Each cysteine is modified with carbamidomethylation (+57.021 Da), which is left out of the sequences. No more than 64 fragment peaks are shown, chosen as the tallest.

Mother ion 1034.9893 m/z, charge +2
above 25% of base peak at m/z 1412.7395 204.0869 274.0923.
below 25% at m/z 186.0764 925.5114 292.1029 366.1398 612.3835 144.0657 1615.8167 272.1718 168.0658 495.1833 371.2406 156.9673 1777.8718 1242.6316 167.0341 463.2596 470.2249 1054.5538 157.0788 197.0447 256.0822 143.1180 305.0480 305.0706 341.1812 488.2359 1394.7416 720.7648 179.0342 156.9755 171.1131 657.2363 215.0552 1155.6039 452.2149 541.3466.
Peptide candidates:
1. AVSTEPTDAAVVPR + O-linked sugar of composition HexNAc1Hex1NeuAc1 (+656.228 Da) (site open) (strong, 90%)
Assignments: [(1412.7395, "Y0"), (204.0869, "oxonium HexNAc"), (274.0923, "oxonium NeuAc-H2O"), (186.0764, "oxonium HexNAc-H2O"), (925.5114, "y9"), (292.1029, "oxonium NeuAc"), (366.1398, "oxonium HexHexNAc"), (612.3835, "y6"), (144.0657, "oxonium HexNAc fragment"), (1615.8167, "Y1"), (272.1718, "y2"), (168.0658, "oxonium HexNAc-2H2O"), (371.2406, "y3"), (1242.6316, "y12"), (463.2596, "y9^2+"), (470.2249, "b5-18"), (1054.5538, "y10"), (143.1180, "a2"), (341.1812, "b4-18"), (488.2359, "b5"), (171.1131, "b2"), (657.2363, "oxonium HexHexNAcNeuAc"), (1155.6039, "y11"), (541.3466, "y5")]

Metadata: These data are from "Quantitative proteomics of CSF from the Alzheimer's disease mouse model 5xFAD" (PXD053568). The sample derives from Mus musculus. Conditions of this sample: material: cerebrospinal fluid. The protease here was trypsin. Fragmentation was carried out by HCD, with Q Exactive HF as the instrument.